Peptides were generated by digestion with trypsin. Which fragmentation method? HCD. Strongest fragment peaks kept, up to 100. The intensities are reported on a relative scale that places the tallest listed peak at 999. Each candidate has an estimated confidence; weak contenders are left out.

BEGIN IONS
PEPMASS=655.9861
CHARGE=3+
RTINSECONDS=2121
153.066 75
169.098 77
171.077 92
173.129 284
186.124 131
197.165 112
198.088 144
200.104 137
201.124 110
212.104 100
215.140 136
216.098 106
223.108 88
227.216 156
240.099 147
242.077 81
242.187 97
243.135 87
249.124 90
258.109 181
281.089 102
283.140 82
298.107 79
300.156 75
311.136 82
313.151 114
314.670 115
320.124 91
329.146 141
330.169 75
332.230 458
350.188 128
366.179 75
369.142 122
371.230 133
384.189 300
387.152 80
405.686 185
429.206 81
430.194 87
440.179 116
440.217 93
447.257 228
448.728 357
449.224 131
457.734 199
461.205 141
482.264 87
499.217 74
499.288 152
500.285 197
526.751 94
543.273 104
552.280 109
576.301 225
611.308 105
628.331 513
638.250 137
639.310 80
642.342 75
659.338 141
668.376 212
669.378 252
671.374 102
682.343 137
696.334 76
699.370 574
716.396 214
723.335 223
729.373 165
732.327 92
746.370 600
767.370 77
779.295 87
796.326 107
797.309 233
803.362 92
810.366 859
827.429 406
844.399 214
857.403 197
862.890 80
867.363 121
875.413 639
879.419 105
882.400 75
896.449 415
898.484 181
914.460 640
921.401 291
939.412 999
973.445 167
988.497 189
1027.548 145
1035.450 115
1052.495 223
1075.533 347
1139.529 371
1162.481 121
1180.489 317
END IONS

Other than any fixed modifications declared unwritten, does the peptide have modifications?
Yes, it has oxidation on M12.

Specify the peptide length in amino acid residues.
Length: 17 residues.

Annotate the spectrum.
332.230 y3; 447.257 y4; 576.301 y5; 723.335 y6; 810.366 y7; 405.686 y7++; 939.412 y8; 1052.495 y9; 526.751 y9++; 1139.529 y10; 862.890 y15++; 242.187 b2; 371.230 b3; 499.288 b4; 628.331 b5; 314.670 b5++; 699.370 b6; 350.188 b6++; 827.429 b7; 914.460 b8; 457.734 b8++; 1027.548 b9; 659.338 y6-CH4SO; 746.370 y7-CH4SO; 875.413 y8-CH4SO; 921.401 y8-H2O; 461.205 y8-H2O++; 988.497 y9-CH4SO; 1075.533 y10-CH4SO; 482.264 b4-NH3; 611.308 b5-NH3; 682.343 b6-NH3; 896.449 b8-H2O; 448.728 b8-H2O++; 449.224 b8-NH3++; 671.374 a6; 173.129 int SL-CO; 186.124 int GK; 198.088 int QS-H2O; 200.104 int AQ; 201.124 int SL; 215.140 int IE-CO; 216.098 int QS; 240.099 int EQ-H2O; 243.135 int IE; 258.109 int EQ; 311.136 int QEA-H2O; 329.146 int QEA; 330.169 int SLE; 369.142 int EQE-H2O; 387.152 int EQE; 430.194 int EDGK

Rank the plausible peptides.
KIEQEAQSLESM[Oxidation]EDGKK - 0.99

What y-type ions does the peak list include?
y3, y4, y5, y6, y7, y8, y9, y10 and y15.

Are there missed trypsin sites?
The sequence shows 2: after K1 and K16.